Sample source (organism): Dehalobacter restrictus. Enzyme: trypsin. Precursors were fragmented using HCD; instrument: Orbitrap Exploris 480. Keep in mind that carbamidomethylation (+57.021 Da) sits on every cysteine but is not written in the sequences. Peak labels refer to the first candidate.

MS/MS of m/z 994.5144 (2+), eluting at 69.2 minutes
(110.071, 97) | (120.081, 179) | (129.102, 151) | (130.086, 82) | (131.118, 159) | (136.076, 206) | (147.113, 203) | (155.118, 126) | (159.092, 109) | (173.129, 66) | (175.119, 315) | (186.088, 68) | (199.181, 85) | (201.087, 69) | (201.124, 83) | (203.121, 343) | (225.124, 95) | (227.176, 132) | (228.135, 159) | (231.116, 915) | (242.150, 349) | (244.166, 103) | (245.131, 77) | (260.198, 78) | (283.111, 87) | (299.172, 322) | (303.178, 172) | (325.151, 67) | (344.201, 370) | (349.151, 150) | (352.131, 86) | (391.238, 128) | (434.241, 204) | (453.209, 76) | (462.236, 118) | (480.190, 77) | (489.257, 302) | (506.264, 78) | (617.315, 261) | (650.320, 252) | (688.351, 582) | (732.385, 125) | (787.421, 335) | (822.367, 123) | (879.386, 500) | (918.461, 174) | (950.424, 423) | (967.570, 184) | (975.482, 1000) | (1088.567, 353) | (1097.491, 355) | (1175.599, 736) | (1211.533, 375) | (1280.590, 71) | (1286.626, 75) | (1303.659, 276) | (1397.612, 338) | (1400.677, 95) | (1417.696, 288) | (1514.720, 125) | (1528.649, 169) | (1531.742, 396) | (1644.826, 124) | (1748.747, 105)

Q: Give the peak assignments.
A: {"y1 +R": 175.119, "y2 +Q": 303.178, "y3 +W": 489.257, "y4 +Q": 617.315, "y5 +A": 688.351, "y6 +V": 787.421, "y7 +M": 918.461, "y8 +G": 975.482, "y9 +L": 1088.567, "y10 +S": 1175.599, "y11 +Q": 1303.659, "y12 +N": 1417.696, "y13 +N": 1531.742, "y14 +L": 1644.826, "b2 +VM": 231.116, "b3 +I": 344.201, "y11-NH3": 1286.626, "y12-NH3": 1400.677, "y13-NH3": 1514.720, "a2": 203.121, "internal SL-CO": 173.129, "internal IL-CO": 199.181, "internal SL": 201.124, "internal IL": 227.176, "internal LN": 228.135, "internal MI": 245.131, "internal VAQ": 299.172, "immonium W": 159.092}

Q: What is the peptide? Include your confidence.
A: VMILNNQSLGMVAQWQR, firm, 99%